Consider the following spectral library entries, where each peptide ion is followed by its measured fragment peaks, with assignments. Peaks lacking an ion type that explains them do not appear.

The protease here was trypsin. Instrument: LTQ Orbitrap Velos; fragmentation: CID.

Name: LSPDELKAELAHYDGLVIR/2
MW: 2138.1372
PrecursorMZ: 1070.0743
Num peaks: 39
387.269 35 y3+
455.211 94 int. PDEL
524.233 43 b5-H2O+
542.246 50 b5+
557.376 999 y5+
583.305 87 int. PDELK
637.319 106 b6-H2O+
655.325 107 b6+
672.403 173 y6+
742.912 79 y13++
765.417 37 b7-H2O+
783.416 56 b7+
799.455 156 y14++
835.465 371 y7+
854.462 181 b8+
863.978 325 y15++
961.010 56 y17-H2O++
965.493 61 b9-H2O+
970.016 775 y17++
972.525 698 y8+
983.506 284 b9+
1013.537 50 y18++
1014.030 85 y18++ 13C
1043.562 635 y9+
1096.589 178 b10+
1149.609 43 b11-H2O+
1156.646 424 y10+
1167.621 275 b11+
1285.688 350 y11+
1304.682 218 b12+
1356.720 653 y12+
1467.750 132 b13+
1484.817 233 y13+
1564.757 105 b14-H2O+
1582.769 526 b14+
1597.889 53 y14+
1598.900 57 y14+ 13C
1752.879 42 b16+
1965.014 60 b18+
Match probability: 0.99

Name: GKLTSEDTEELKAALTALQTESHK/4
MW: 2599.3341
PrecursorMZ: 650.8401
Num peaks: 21
421.723 58 y7++
500.245 45 y4+
504.289 124 y14+++
601.293 267 y5+
624.001 236 y17+++
635.337 124 y12++
705.363 47 y19+++
711.342 45 y6-H2O+
712.323 65 y6-NH3+
729.351 197 y6+
731.352 112 b7+
734.368 230 y20+++
768.050 594 y21+++
793.923 64 b15++
805.744 999 y22+++
825.416 94 y7-NH3+
835.433 125 b16-H2O++
844.438 124 b16++
870.954 131 b17-H2O++
879.958 401 b17++
936.498 106 b18++
Match probability: 0.99

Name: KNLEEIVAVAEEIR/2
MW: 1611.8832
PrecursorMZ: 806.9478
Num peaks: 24
288.203 192 y2+
417.245 127 y3+
467.258 62 b4-H2O+
485.268 69 b4+
546.289 248 y4+
596.304 67 b5-H2O+
597.288 86 b5-NH3+
614.310 127 b5+
617.324 784 y5+
710.375 123 b6-NH3+
716.393 483 y6+
727.397 378 b6+
787.430 999 y7+
826.465 328 b7+
886.499 860 y8+
897.502 263 b8+
996.573 419 b9+
999.582 474 y9+
1128.627 504 y10+
1196.644 86 b11+
1257.660 249 y11+
1325.704 157 b12+
1370.749 277 y12+
1484.794 340 y13+
Match probability: 0.99

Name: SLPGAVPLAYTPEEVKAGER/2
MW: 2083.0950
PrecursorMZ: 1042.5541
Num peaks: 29
325.186 32 int. PGAV
337.186 47 b4-H2O+
408.224 126 b5-H2O+
426.236 17 b5+
432.216 18 y4+
497.307 37 a6+
507.292 133 b6-H2O+
525.303 103 b6+
560.314 20 y5+
659.380 35 y6+
771.402 42 y7-NH3+
780.406 455 y14++
788.466 25 b9-H2O+
806.481 43 b9+
829.940 96 y15++
933.490 57 y18-H2O++
942.496 983 y18++
951.535 30 b10-H2O+
969.539 52 b10+
1014.522 197 y9+
1070.589 27 b11+
1115.569 176 y10+
1278.636 181 y11+
1349.675 73 y12+
1462.760 20 y13+
1541.801 30 y14-H2O+
1542.784 21 y14-NH3+
1559.806 999 y14+
1658.869 42 y15+
Match probability: 0.99

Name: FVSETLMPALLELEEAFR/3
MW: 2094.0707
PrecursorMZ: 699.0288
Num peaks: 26
322.187 999 y2+
393.224 389 y3+
463.218 48 b4+
503.763 109 y8++
504.258 63 y4-H2O+
522.267 530 y4+
560.310 49 y9++
564.262 41 b5+
633.293 45 y5-H2O+
644.350 401 y11++
651.308 727 y5+
659.339 79 b6-H2O+
677.349 320 b6+
746.389 37 y6-H2O+
764.392 318 y6+
790.379 171 b7-H2O+
808.389 709 b7+
875.421 37 y7-H2O+
893.433 286 y7+
924.970 273 y16++
925.474 351 y16++ 13C
976.475 95 b9+
1006.523 58 y8+
1089.564 216 b10+
1202.643 72 b11+
1331.696 86 b12+
Match probability: 0.99